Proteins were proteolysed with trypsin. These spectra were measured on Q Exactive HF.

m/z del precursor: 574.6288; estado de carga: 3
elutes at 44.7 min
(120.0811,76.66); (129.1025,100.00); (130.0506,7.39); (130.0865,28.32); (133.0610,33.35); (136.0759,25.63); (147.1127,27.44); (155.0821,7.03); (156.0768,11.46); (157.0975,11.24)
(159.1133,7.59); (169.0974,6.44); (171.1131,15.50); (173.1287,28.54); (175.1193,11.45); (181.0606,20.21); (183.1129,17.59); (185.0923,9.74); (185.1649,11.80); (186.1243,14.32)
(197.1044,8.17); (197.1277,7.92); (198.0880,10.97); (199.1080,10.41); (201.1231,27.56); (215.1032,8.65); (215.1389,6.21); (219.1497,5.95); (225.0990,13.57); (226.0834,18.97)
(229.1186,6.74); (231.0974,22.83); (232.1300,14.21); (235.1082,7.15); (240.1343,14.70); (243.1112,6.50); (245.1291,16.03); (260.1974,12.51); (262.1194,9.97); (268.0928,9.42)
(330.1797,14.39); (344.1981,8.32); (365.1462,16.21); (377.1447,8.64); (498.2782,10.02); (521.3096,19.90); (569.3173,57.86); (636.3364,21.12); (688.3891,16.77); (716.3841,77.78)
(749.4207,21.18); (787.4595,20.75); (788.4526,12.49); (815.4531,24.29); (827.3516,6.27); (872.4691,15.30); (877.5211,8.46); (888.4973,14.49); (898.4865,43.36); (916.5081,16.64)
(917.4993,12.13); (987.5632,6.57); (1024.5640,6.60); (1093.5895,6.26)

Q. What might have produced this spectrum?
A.
  QNSPTTSEKLDFNIK: near certain, 99%

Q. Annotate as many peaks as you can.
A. y1 (147.11); y2 (260.20); y4 (521.31); y5 (636.34); y6 (749.42); y7 (877.52); y9 (1093.59); b2 (243.11); y1-H2O (129.10); y1-NH3 (130.09); b2-H2O (225.10); b2-NH3 (226.08); b8-H2O (827.35); internal DFN (377.14); immonium F (120.08)

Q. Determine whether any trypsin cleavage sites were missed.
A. 1, C-terminal to K9.

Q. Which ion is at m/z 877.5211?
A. m/z 877.5211 is labelled y7, which refers to the last 7 residues (KLDFNIK), charge 1+.

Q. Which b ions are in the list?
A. b2.